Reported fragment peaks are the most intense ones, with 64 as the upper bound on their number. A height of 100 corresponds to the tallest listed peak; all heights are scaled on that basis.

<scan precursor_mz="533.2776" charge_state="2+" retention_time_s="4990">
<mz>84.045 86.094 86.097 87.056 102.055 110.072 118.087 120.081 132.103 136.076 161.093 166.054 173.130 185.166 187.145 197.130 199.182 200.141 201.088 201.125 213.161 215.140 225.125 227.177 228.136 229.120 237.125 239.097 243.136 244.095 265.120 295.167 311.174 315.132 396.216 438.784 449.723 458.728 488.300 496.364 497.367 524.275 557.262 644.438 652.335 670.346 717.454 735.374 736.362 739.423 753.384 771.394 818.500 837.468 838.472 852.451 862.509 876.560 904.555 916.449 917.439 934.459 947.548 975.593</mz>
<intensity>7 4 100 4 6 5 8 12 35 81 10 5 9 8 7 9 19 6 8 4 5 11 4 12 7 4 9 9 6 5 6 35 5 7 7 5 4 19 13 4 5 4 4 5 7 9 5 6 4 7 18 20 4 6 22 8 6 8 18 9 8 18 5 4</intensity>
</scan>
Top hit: ELAENITYL, 0.70; or LEQDLATYI, 0.30
The evidence is split between these peptides.
Fragment assignments (first sequence): y1 at 132.103, y2 at 295.167, y3 at 396.216, b2 at 243.136, b5 at 557.262, b6 at 670.346, b7 at 771.394, b8 at 934.459, b2-H2O at 225.125, b6-H2O at 652.335, b7-H2O at 753.384, b8-H2O at 916.449, b8-NH3 at 917.439, a1 at 102.055, a2 at 215.140, p-H2O^2+ at 524.275, internal NI-CO at 200.141, internal AE at 201.088, internal NI at 228.136, internal TY-CO at 237.125, internal EN at 244.095, internal TY at 265.120, internal AEN at 315.132, imm. E-H2O at 84.045, imm. L/I at 86.097, imm. N at 87.056, imm. Y at 136.076

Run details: The sample analysed here came from Homo sapiens. No protease step here; the peptides were measured undigested. How were the spectra acquired? On Orbitrap Fusion, using HCD.